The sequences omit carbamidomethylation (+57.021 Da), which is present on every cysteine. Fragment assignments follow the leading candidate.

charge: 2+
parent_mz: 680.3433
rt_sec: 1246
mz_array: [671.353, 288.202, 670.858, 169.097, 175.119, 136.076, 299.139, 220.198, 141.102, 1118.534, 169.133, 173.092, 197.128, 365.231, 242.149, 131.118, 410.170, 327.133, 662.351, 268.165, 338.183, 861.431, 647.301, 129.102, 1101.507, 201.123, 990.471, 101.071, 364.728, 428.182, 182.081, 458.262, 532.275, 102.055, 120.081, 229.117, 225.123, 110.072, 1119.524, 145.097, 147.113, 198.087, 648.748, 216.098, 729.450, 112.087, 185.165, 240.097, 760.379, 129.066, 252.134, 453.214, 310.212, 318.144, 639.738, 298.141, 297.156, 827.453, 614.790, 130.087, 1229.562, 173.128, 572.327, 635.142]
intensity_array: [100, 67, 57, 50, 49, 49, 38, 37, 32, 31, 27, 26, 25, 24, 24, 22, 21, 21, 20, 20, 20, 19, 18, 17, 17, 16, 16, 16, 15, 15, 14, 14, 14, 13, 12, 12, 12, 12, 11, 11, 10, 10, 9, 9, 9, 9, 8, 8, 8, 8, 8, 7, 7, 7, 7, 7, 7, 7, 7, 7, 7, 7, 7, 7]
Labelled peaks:
| m/z | ion |
|---|---|
| 175.119 | y1 |
| 288.202 | y2 |
| 532.275 | y4 |
| 647.301 | y5 |
| 760.379 | y6 |
| 861.431 | y7 |
| 990.471 | y8 |
| 1118.534 | y9 |
| 242.149 | b2 |
| 1101.507 | y9-NH3 |
| 1229.562 | y10-NH3 |
| 614.790 | y10-H2O++ |
| 225.123 | b2-NH3 |
| 101.071 | imm(Q) |
| 102.055 | imm(E) |
| 112.087 | imm(R-NH3) |
Possible peptides:
- IQQETIDEDIR, 0.99
Precursor error: +3.1 ppm; Explained intensity: 27%; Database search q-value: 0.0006

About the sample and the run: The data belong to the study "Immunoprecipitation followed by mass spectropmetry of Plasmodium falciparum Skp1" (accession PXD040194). Sample species: Plasmodium falciparum 3D7. Proteins were digested with trypsin. Recorded with HCD fragmentation (instrument: Q Exactive HF).